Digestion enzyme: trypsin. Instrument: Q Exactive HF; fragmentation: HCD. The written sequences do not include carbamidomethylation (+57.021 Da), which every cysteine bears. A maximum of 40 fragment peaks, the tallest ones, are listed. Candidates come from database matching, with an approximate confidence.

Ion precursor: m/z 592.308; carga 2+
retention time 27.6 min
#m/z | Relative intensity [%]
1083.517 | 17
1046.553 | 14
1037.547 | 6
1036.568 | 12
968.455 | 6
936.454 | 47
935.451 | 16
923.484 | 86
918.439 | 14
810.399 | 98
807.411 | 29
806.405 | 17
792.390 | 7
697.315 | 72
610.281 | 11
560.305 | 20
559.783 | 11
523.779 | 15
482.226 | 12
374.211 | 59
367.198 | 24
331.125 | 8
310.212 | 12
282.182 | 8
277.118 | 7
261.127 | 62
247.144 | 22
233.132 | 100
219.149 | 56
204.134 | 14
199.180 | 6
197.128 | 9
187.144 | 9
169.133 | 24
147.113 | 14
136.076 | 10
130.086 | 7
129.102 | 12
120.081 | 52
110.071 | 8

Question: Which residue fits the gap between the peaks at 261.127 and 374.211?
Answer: A gap of 113.084 fits leucine or isoleucine (L/I), residue mass 113.084.

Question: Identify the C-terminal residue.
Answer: Lysine, i.e. K.

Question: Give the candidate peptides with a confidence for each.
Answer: M(ox)LLLSQDYGK
Match confidence: 99%

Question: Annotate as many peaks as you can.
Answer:
- 129.102: y1-H2O
- 130.086: y1-NH3
- 136.076: Imm-Y
- 147.113: y1
- 197.128: b2-CH4SO
- 204.134: y2
- 233.132: a2
- 261.127: b2
- 310.212: b3-CH4SO
- 331.125: internal SQD
- 367.198: y3
- 374.211: b3
- 482.226: y4
- 560.305: p-CH4SO²⁺
- 610.281: y5
- 697.315: y6
- 792.390: y7-H2O
- 810.399: y7
- 923.484: y8
- 1036.568: y9

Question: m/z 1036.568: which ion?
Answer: m/z 1036.568 represents y9, namely the last 9 residues (LLLSQDYGK), charge 1+.

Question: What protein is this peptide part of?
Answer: Spectrin beta chain (SMAX5B_021566, A0A2U9BN63), residues 634 to 643 (shared; other genes: 5).

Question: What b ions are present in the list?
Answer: b2 and b3.

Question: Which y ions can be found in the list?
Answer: y1, y2, y3, y4, y5, y6, y7, y8 and y9.